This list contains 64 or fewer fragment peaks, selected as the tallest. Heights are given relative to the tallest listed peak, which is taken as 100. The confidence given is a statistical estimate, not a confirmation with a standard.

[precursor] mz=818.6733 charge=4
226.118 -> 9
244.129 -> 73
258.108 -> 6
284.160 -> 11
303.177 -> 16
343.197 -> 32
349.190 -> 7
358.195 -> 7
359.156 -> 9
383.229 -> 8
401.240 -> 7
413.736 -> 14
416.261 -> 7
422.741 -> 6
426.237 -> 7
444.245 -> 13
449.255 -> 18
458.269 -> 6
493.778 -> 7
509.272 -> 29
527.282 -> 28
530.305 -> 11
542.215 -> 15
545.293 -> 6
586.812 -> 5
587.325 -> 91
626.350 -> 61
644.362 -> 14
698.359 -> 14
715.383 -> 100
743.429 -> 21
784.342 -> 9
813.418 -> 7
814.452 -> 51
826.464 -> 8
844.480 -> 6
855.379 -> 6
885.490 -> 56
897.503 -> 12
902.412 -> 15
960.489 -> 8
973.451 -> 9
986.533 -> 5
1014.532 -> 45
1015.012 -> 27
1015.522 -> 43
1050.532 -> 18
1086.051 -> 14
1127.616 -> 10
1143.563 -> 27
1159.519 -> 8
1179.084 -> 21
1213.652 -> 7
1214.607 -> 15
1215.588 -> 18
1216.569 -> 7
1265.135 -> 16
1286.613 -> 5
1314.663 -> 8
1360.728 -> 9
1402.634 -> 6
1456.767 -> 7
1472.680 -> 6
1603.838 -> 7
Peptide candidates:
#1 [+57.0215]-SVVTTVVTAADAAGRFPSQNDLEAVQGNIQR, 0.65
Matched peaks: 715.38: y6 | 587.33: y5 | 244.13: b2 | 626.35: b6-18 | 885.49: y8 | 814.45: y7 | 1014.53: y9 | 1015.52: b20^2 | 343.20: b3 | 527.28: b5-18 | 1015.01: y18^2 | 1143.56: y21^2 | 743.43: b7 | 1179.08: y22^2 | 1050.53: y19^2 | 303.18: y2 | 1265.14: y24^2 | 1214.61: y23^2 | 644.36: b6 | 698.36: y6-17 | 1086.05: y20^2 | 444.25: b4 | 897.50: b9-18 | 530.31: y4 | 1127.62: y10 | 359.16: internal TAAD | 226.12: b2-18 | 1314.66: y25^2 | 826.46: b8-18 | 416.26: y3 | 358.20: y6^2 | 401.24: internal VVTT | 1603.84: b16 | 426.24: b4-18 | 1456.77: b15 | 844.48: b8 | 545.29: b5 | 258.11: internal AAD

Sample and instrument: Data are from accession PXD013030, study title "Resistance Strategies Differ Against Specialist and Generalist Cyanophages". Conditions of this sample: organism: Synechococcus; treatment: cyanophage infection. Proteolysis: trypsin. Instrument and fragmentation method: Q Exactive, HCD.